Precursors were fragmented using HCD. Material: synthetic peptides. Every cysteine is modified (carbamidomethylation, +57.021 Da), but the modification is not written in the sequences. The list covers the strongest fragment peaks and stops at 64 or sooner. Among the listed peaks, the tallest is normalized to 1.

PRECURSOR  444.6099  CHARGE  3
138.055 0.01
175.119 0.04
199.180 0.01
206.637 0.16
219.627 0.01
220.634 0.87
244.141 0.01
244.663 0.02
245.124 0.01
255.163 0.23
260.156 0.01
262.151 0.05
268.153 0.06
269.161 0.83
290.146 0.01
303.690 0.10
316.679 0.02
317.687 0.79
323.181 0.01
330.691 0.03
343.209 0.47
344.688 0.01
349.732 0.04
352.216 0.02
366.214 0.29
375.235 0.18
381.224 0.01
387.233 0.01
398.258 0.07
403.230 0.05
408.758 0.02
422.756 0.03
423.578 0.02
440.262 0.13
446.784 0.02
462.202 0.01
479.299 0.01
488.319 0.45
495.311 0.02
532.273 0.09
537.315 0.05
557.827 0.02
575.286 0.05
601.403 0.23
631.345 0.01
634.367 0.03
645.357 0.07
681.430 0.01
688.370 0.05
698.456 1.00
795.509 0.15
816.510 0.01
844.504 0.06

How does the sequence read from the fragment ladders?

With m/z 444.6099 and charge 3+, the precursor has a neutral mass of 1330.808 Da.

The y ladder begins at 19.018 (water plus a proton) and is read from the C-terminus:
y1 175.119: +156.101 = R
y2 262.151: +87.032 = S
y3 375.235: +113.084 = L/I
y4 488.319: +113.084 = L/I
y5 601.403: +113.084 = L/I
y6 698.456: +97.053 = P
y7 795.509: +97.053 = P
Last y -> MH+ (whole peptide): 536.31 = a gap, left open

b ladder as read from the N-terminus, with a proton (1.007) as the base:
b2 244.141: +243.134 = a gap that could be D + K, or R + S
b3 343.209: +99.068 = V
b4 440.262: +97.053 = P
b5 537.315: +97.053 = P
b6 634.367: +97.052 = P
b8 844.504: +210.137 = a gap that could be L/I + P

So far the sequence reads [243.134 Da]VPPPPLLLSR, with masses in place of the unread parts. Mass does not tell L from I, so L stands for either.

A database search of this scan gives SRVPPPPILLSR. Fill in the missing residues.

SR weighs 243.133, for the gap of 243.134.
Total: 1330.809 Da calculated, 1330.808 Da from the precursor.

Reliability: 0.99
Fragment ions: 175.119 [y1] | 220.634 [b4(2+)] | 244.141 [b2] | 244.663 [y4(2+)] | 245.124 [y2-17] | 260.156 [b5-18(2+)] | 262.151 [y2] | 269.161 [b5(2+)] | 317.687 [b6(2+)] | 343.209 [b3] | 349.732 [y6(2+)] | 366.214 [b7(2+)] | 375.235 [y3] | 398.258 [y7(2+)] | 422.756 [b8(2+)] | 440.262 [b4] | 446.784 [y8(2+)] | 479.299 [b9(2+)] | 488.319 [y4] | 495.311 [y9(2+)] | 537.315 [b5] | 601.403 [y5] | 634.367 [b6] | 681.430 [y6-17] | 698.456 [y6] | 795.509 [y7] | 816.510 [a8] | 844.504 [b8]